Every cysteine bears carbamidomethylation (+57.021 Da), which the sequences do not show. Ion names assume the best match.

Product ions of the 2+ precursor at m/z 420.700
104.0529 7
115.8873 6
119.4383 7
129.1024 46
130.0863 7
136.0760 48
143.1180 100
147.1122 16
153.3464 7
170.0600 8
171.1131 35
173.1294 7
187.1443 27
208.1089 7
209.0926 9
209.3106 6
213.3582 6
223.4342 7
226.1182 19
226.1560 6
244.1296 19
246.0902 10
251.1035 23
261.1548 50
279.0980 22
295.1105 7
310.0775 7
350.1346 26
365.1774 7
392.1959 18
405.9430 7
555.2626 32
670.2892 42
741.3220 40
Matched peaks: 147.1122 y1 +K; 261.1548 y2 +N; 392.1959 y3 +M; 555.2626 y4 +Y; 670.2892 y5 +D; 741.3220 y6 +A; 171.1131 b2 +VA; 129.1024 y1-H2O; 130.0863 y1-NH3; 244.1296 y2-NH3; 143.1180 a2; 246.0902 int(MN); 251.1035 int(DY-CO); 279.0980 int(DY); 295.1105 int(YM); 350.1346 int(ADY); 104.0529 M immonium; 136.0760 Y immonium
Proposed peptide: VADYMNK
Assignment confidence: very strong
Competing matches: -
Formula: C36H57N9O12S
Theoretical neutral mass: 839.3847 Da
Intensity explained: 79%
Cleavages seen: 6 of 6
Protein: Alpha-amylase (LOC100136478, A0ABM3EGJ1)
Position in protein: 195-201
Protein's organism: Salmo salar
Observed mass: 839.385 Da

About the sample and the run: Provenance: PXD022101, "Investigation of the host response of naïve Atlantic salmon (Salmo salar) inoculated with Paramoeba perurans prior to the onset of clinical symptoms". Species: Salmo salar. The digesting enzyme was trypsin. Fragmentation: HCD; instrument: Q Exactive.